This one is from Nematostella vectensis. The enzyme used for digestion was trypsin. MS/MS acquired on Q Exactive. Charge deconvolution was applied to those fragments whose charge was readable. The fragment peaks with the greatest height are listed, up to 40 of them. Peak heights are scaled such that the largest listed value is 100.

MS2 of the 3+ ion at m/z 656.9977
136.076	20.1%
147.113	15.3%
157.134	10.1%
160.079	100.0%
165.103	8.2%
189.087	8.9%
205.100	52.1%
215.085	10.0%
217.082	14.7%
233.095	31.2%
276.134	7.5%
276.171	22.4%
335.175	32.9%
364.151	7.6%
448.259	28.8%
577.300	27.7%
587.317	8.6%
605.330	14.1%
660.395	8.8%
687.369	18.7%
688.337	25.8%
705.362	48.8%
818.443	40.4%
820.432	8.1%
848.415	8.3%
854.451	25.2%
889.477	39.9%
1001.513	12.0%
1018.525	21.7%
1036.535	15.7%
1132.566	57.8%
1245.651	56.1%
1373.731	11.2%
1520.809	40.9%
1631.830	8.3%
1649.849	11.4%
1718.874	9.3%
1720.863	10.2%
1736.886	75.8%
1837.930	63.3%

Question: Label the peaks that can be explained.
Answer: 147.113 = y1 | 335.175 = y3 | 448.259 = y4 | 577.300 = y5 | 705.362 = y6 | 818.443 = y7 | 889.477 = y8 | 1018.525 = y9 | 1132.566 = y10 | 1245.651 = y11 | 1373.731 = y12 | 687.369 = y12^2 | 1520.809 = y13 | 1649.849 = y14 | 1736.886 = y15 | 1837.930 = y16 | 233.095 = b2 | 688.337 = y6-17 | 1631.830 = y14-18 | 1718.874 = y15-18 | 215.085 = b2-18 | 205.100 = a2 | 189.087 = int. TS | 217.082 = int. SE | 276.171 = int. FK | 364.151 = int. SEF

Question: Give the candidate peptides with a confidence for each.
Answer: MTSEFKLNEALQELGMK
Conf.: very strong, 99%

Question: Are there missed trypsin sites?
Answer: 1, on the C-terminal side of K6.